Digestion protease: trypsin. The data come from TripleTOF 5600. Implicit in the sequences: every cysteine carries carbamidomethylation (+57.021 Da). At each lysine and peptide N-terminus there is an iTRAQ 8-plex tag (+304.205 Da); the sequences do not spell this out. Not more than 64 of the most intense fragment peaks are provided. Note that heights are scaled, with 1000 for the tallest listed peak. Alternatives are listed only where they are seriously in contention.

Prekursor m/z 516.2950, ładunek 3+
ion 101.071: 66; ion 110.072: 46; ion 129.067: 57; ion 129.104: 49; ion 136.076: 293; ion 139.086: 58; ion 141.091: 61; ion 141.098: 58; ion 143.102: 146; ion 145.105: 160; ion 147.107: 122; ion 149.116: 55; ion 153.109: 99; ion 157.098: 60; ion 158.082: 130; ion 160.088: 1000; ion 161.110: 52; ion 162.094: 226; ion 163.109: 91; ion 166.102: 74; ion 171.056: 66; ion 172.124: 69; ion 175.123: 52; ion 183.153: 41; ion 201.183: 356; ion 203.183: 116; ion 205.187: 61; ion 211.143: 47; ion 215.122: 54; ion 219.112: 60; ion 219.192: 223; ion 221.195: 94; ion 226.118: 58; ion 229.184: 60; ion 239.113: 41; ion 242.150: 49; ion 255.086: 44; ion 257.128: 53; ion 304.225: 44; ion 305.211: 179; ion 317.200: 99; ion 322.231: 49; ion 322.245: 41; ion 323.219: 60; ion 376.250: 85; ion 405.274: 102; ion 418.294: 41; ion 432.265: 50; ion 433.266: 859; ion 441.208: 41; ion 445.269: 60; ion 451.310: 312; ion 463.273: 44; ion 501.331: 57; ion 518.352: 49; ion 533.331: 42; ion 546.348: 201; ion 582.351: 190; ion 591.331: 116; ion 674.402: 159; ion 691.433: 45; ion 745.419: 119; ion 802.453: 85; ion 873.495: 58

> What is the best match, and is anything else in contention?
QIQQYMK
Confidence in the match: high

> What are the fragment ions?
101.07 -> Imm-Q | 136.08 -> Imm-Y | 305.21 -> tag ion | 405.27 -> a1 | 433.27 -> b1 | 451.31 -> y1 | 518.35 -> a2 | 546.35 -> b2 | 582.35 -> y2 | 674.40 -> b3 | 745.42 -> y3 | 802.45 -> b4 | 873.50 -> y4

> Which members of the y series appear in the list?
y1, y2, y3 and y4.

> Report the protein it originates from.
Heat shock 70 kDa protein 4 (Hspa4, Q61316), residues 706 to 712.